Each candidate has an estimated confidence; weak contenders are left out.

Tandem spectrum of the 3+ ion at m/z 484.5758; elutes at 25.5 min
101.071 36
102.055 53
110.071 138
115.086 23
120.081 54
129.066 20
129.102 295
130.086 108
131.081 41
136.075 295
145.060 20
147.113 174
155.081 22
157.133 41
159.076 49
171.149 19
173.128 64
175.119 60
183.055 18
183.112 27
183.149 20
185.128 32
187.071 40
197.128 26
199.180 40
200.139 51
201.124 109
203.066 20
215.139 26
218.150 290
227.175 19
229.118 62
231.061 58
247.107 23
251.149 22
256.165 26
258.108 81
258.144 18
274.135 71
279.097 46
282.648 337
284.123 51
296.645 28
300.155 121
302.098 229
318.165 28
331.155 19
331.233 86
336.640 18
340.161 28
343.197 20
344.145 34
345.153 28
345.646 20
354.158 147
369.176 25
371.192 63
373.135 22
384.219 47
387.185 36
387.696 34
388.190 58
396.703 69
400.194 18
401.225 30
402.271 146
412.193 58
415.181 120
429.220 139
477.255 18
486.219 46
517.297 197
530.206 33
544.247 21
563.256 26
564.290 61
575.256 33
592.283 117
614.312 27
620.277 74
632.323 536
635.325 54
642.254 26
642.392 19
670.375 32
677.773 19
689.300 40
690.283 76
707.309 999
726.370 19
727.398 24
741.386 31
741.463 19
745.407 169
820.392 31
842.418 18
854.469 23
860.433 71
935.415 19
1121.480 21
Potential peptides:
* SGRQYDIDDAIAK, 99%
Modified residues: none
Calculated monoisotopic mass: 1450.7052 Da
Mass error: +0.2 ppm
Explained intensity: 72%
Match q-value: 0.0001
Source protein: Plectin (PLEC, Q15149)
Location: 4336-4348
Precursor neutral mass: 1450.706 Da
Peak annotations: imm(Q) 101.071 | y1-H2O 129.102 | y1-NH3 130.086 | imm(Y) 136.075 | b2 145.060 | y1 147.113 | internal-AI-CO 157.133 | internal-DA-CO 159.076 | internal-AI 185.128 | internal-DA 187.071 | y2-H2O 200.139 | y2-NH3 201.124 | internal-DD-CO 203.066 | y2 218.150 | internal-DI 229.118 | internal-DD 231.061 | internal-AIA 256.165 | internal-YD 279.097 | b5++ 296.645 | internal-DAI 300.155 | internal-DDA 302.098 | y3 331.233 | internal-DID 344.145 | b6-H2O++ 345.153 | b6-NH3++ 345.646 | b6++ 354.158 | internal-DAIA 371.192 | a4 401.225 | y4 402.271 | b4-NH3 412.193 | internal-IDDA 415.181 | b4 429.220 | y5 517.297 | internal-RQYD 563.256 | a5 564.290 | b5-NH3 575.256 | b5 592.283 | y6-H2O 614.312 | y6 632.323 | b6-H2O 689.300 | b6-NH3 690.283 | b6 707.309 | y7-H2O 727.398 | y7 745.407 | b7 820.392 | y8-H2O 842.418 | y8 860.433 | b8 935.415 | b10 1121.480

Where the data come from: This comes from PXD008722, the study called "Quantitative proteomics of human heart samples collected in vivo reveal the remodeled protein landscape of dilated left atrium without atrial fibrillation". Sample source (organism): Homo sapiens. Recorded for this sample: material: right atrium biopsy; clinical group: mitral valve regurgitation; fraction: 4. Proteins were subjected to digestion with trypsin. Run on Q Exactive, fragmented with HCD.